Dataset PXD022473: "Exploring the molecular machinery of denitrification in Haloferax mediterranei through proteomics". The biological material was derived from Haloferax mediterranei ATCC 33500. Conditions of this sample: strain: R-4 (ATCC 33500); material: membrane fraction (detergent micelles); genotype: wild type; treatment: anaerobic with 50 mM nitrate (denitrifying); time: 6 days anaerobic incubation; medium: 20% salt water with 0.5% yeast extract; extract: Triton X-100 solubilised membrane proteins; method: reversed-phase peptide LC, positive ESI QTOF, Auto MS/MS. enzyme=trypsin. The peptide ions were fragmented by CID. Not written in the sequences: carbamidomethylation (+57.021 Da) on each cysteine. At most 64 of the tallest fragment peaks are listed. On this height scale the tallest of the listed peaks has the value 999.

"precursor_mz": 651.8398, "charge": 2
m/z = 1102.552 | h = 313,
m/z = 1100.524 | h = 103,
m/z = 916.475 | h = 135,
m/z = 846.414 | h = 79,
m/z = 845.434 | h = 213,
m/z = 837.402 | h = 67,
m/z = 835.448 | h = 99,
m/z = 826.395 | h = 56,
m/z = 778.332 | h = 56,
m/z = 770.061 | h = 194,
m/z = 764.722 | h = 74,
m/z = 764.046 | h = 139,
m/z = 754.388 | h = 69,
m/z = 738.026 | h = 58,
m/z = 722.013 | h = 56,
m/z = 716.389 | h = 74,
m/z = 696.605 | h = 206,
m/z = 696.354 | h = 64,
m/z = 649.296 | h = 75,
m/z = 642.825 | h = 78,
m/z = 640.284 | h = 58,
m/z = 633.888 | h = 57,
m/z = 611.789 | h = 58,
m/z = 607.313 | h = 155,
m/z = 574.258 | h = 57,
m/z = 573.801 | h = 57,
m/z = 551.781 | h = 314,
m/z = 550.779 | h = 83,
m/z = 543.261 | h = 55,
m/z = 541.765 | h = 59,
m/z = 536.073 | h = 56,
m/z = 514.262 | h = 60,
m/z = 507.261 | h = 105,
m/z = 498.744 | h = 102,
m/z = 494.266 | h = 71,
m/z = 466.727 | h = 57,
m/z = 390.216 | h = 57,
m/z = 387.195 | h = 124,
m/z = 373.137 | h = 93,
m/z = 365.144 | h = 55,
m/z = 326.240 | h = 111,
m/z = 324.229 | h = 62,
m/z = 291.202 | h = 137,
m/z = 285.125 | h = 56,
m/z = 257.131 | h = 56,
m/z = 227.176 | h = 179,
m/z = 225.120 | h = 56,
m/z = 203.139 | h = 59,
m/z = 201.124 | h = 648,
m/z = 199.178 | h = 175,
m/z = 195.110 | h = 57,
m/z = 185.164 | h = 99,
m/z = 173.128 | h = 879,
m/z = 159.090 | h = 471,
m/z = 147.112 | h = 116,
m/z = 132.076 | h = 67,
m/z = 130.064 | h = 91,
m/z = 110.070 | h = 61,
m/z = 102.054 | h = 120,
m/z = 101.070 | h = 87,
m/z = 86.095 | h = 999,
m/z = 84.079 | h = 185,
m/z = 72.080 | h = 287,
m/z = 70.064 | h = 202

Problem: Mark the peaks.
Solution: {"y2 +LA": 203.139, "y6": 716.389, "y7 +E": 845.434, "y8 +A": 916.475, "y9 +W": 1102.552, "y9++": 551.781, "b2 +TV": 201.124, "b3 +W": 387.195, "b9": 1100.524, "b9++": 550.779, "b10++ +L": 607.313, "y9-NH3++": 543.261, "b9-H2O++": 541.765, "a2": 173.128, "p-H2O++": 642.825, "int ELRD": 514.262, "imm. V": 72.080, "imm. L/I": 86.095, "imm. E": 102.054, "imm. W": 159.090}

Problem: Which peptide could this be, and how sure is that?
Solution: TVWAELRDELA
Confidence: 99%
Could also be: none in contention